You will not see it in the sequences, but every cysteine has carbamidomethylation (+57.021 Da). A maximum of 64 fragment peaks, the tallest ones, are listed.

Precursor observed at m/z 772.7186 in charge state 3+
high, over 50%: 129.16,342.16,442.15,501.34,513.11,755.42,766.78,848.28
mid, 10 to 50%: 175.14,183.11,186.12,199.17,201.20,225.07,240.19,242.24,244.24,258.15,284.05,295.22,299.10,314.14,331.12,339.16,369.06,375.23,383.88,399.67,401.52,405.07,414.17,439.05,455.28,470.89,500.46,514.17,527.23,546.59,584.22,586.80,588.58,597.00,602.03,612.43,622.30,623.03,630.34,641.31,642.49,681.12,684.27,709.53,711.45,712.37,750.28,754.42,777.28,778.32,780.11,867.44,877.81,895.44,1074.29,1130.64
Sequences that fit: unassigned

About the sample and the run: The sample material stems from Sus scrofa domesticus. Experimental condition: strain: Duroc; material: seminal plasma extracellular vesicles; method: nano-LC C18, Orbitrap Fusion Lumos, positive mode, data-dependent acquisition. Proteolytic enzyme: trypsin. Fragmented using HCD. Expect fragment mass errors of up to 0.5 m/z.